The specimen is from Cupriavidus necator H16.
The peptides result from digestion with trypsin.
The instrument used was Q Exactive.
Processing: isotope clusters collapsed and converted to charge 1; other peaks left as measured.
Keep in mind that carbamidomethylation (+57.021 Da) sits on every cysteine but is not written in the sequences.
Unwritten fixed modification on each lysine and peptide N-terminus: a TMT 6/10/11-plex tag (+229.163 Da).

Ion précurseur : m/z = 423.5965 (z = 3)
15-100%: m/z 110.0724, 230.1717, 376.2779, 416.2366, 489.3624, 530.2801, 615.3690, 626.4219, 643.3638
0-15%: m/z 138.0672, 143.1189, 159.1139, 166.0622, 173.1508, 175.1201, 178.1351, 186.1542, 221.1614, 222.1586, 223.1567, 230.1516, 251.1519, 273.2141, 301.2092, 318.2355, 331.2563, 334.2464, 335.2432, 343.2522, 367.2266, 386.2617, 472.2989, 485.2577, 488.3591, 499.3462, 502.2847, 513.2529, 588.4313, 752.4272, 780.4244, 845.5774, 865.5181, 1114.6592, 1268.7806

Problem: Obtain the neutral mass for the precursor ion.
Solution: 1267.768 Da, from (m/z − 1.00728) × 3.

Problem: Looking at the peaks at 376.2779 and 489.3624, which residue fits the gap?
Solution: gap=113.0845; residue=leucine or isoleucine (L/I); residue mass=113.0841

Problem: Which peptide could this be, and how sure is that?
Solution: ADNIHLK (secure, 98%)

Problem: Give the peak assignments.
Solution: 110.07 is immonium H, 530.28 is b3, 489.36 is y2, 376.28 is y1, 416.24 is b2, 643.36 is b4, 626.42 is y3, 615.37 is a4, 230.17 is whole tag, 502.28 is a3, 780.42 is b5, 1268.78 is parent, 251.15 is IH internal, 223.16 is IH-28 internal, 301.21 is b1, 752.43 is a5, 513.25 is b3-17, 273.21 is a1

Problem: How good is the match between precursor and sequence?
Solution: The computed m/z is 423.5957; the error is therefore +1.8 ppm.

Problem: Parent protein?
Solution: Succinate dehydrogenase flavoprotein subunit (sdhA, Q0K8F9), residues 498 to 504.